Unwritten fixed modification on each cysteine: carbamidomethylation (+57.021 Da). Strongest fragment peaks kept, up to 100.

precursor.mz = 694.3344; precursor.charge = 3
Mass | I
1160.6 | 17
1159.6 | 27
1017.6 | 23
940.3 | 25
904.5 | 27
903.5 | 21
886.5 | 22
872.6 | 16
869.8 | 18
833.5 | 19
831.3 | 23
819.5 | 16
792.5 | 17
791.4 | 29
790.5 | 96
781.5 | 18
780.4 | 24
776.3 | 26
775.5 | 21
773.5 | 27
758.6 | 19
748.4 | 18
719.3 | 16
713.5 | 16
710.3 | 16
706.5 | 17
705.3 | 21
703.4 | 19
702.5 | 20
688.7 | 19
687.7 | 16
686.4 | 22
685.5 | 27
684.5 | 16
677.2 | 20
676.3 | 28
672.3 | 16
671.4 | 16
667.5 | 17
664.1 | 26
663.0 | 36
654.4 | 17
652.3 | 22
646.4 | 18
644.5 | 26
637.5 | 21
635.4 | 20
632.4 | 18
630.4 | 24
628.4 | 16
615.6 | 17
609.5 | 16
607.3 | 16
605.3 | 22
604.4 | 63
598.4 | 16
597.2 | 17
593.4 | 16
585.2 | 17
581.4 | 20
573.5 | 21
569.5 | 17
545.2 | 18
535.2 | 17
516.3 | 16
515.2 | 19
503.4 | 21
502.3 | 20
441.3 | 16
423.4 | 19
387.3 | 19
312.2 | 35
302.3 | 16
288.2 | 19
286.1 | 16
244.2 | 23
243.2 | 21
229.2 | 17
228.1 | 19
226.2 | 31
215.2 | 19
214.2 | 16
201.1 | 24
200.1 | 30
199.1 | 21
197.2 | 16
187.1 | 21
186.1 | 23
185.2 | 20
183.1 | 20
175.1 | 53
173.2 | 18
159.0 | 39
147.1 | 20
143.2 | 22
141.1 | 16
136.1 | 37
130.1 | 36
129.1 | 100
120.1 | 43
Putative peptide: EYKPQFEAANIWYEHR
Confidence: firm
Lower-ranked matches: nothing close
PTMs: none; Mass error: +0.5 ppm; Cleavages seen: 8 of 15; Source protein: Isocitrate dehydrogenase [NADP] (A0A913YCK2); Position in protein: 273-288; Protein's organism: Exaiptasia diaphana; Neutral mass: 2079.981 Da
Fragment matches:
- 790.5: y5
- 604.4: y4
- 175.1: y1
- 120.1: imm F
- 159.0: imm W
- 136.1: imm Y
- 312.2: y2
- 791.4: y5 iso1
- 1159.6: y9
- 1017.6: y7
- 605.3: y4 iso1
- 903.5: y6
- 775.5: b6-H2O
- 688.7: precursor-H2O³⁺
- 646.4: b5 or b11²⁺
- 441.3: y3
- 628.4: b5-H2O

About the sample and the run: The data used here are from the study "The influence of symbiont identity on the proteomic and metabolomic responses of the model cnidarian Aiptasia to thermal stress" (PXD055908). Source species: Exaiptasia diaphana. Experimental condition: material: host tissue fraction (symbionts removed). For digestion, trypsin was used. Setup: Orbitrap Fusion Lumos, HCD. Fragment tolerance: 0.5 m/z.